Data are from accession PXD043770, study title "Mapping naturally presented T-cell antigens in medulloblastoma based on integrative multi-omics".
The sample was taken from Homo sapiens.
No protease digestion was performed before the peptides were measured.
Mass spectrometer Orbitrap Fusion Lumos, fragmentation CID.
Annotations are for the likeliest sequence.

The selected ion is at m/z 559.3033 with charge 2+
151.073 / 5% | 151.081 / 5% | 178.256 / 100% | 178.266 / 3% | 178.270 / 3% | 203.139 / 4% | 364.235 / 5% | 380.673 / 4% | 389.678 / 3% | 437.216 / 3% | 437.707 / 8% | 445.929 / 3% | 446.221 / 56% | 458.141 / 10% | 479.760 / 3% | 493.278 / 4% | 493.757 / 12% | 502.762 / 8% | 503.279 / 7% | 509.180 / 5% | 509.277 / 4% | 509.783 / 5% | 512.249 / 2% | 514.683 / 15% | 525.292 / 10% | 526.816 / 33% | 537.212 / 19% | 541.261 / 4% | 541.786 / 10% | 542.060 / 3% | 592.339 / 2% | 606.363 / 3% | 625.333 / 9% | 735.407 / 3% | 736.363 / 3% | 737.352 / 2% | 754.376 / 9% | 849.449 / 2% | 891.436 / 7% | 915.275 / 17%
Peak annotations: 364.235: b3 | 437.216: y7-H2O²⁺ | 437.707: y7-NH3²⁺ | 446.221: y7²⁺ | 493.278: b4 | 493.757: b8²⁺ | 502.762: y8²⁺ | 512.249: y4 | 606.363: b5 | 625.333: y5 | 735.407: b6 | 736.363: y6-H2O | 737.352: y6-NH3 | 754.376: y6 | 849.449: b7 | 891.436: y7
Peptide call: LLHEIENHL (confidence 99%)
Mods: none
Molecular formula: C50H80N14O15
Calculated mass: 1116.5928 Da
Precursor error: -0.6 ppm
Backbone bonds with an ion: 8 of 8
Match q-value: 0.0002
Protein's organism: Homo sapiens